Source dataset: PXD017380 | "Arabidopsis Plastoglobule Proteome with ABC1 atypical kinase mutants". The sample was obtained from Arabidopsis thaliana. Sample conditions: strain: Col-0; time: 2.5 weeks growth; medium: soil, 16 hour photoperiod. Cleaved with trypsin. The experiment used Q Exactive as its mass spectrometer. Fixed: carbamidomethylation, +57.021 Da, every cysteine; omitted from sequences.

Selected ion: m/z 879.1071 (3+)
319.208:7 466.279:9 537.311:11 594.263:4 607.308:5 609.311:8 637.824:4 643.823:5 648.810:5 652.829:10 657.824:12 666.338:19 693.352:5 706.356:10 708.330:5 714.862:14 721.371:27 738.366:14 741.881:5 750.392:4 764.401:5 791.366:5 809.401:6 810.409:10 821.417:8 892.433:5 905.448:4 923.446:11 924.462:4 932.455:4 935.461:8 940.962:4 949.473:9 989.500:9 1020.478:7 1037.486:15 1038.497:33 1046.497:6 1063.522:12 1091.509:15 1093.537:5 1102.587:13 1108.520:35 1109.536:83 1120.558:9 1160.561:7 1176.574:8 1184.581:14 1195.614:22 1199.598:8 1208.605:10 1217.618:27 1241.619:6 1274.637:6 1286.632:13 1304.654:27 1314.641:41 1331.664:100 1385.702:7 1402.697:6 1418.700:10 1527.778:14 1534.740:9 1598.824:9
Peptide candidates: {"M(ox)KP(ox)TTNGGLLASQSSSSFSFPRFR": "25%", "IQRENNAPDEFPNFVREGFEVK": "20%"}
Another sequence also explains some of the peaks.
Observed mass: 2634.299 Da
What each peak is under the best match:
ion	m/z
y10++	609.31
y11-H2O++	643.82
y11++	652.83
b13-NH3++	657.82
b13++	666.34
b9+	932.46
y10-H2O+	1199.60
y10+	1217.62
y11-H2O+	1286.63
y11+	1304.65
b13-NH3+	1314.64
b13+	1331.66
b14+	1418.70